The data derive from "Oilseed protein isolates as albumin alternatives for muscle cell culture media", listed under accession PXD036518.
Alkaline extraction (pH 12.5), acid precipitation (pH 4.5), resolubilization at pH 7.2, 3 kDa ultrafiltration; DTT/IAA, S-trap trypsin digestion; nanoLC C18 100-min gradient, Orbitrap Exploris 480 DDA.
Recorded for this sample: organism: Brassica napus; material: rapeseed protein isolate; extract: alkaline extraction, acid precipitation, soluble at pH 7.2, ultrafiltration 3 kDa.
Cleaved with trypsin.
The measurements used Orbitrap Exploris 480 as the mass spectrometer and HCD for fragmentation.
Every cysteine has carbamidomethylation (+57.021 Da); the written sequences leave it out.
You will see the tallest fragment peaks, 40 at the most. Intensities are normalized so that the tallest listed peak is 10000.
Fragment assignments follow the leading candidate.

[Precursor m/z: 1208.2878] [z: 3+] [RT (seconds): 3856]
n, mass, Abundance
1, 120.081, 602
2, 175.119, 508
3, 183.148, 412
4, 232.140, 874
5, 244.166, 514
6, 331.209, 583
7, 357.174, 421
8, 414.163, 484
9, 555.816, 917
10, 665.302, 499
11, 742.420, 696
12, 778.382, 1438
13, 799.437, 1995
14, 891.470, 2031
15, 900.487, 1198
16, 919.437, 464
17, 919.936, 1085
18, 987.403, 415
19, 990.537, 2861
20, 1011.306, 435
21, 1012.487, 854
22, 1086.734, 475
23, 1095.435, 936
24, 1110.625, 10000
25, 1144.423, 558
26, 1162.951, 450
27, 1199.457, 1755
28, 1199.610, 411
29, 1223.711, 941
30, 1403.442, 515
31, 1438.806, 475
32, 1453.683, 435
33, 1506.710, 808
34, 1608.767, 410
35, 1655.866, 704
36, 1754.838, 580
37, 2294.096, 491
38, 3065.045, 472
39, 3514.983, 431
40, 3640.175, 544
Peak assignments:
1110.625 → y11
990.537 → b10
891.470 → b9
799.437 → y8
778.382 → b8
900.487 → y9
919.936 → b19-NH3++
1223.711 → y12
555.816 → y11++
232.140 → y2
1506.710 → b16
742.420 → y7
120.081 → F immonium
331.209 → y3
1754.838 → b18
175.119 → y1
665.302 → b7
1438.806 → y14
919.437 → b19-H2O++
357.174 → int(AGDL)
First choice: HAGDLGNIIVGDDGTATFTITDSQIPLTGPNSIVGR
Estimated confidence: probable, 90%
Modifications: none
Calculated mass: 3621.8275 Da
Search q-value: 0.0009
Measured neutral mass: 3621.842 Da
Order not shown by the fragments: H1-N7, G11-A16, T17-F18, T19-D22, S23-Q24, P26-L27, P30-I33